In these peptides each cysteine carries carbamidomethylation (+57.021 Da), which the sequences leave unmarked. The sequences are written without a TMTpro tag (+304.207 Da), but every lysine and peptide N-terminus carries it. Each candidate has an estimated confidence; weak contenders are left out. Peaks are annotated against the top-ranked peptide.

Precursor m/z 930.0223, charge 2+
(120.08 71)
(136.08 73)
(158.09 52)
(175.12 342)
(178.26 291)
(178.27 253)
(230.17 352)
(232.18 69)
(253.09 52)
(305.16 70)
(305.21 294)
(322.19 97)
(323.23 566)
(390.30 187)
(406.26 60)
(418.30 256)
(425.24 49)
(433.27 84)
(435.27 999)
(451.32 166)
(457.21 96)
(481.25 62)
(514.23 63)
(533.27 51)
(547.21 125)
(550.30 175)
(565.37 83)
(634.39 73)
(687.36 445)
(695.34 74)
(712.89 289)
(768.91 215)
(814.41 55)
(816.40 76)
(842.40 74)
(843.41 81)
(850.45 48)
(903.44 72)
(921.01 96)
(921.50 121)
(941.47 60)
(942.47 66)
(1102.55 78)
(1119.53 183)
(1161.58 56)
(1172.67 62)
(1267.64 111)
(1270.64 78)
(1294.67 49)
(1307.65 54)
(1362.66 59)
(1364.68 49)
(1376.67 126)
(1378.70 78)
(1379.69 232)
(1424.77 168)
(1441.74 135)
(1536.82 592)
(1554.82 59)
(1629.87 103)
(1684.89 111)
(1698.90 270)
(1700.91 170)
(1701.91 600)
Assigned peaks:
| m/z | ion |
|---|---|
| 120.08 | imm F |
| 158.09 | y1-NH3 |
| 175.12 | y1 |
| 305.16 | y2-NH3 |
| 305.21 | intact tag |
| 322.19 | y2 |
| 390.30 | a1 |
| 418.30 | b1 |
| 435.27 | y3 |
| 533.27 | y4-NH3 |
| 550.30 | y4 |
| 712.89 | b10^2 |
| 921.01 | prec-H2O^2 |
| 921.50 | prec-NH3^2 |
| 1424.77 | b10 |
| 1441.74 | y12 |
Potential peptides:
#1 ITASDRLFTDIFR: 0.90
Mods: only the fixed ones | Molecular formula: C78[13C]7H136N20[15N]2O24 | Monoisotopic mass: 1858.0273 Da | Explained intensity: 33% | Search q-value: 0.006 | Precursor neutral mass: 1858.030 Da

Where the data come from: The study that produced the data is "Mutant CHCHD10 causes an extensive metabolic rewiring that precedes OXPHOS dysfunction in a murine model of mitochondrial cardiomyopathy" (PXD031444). Organism of origin: Mus musculus. Experimental condition: material: heart. The digestion used trypsin. Fragmentation: HCD; instrument: Orbitrap Fusion Lumos.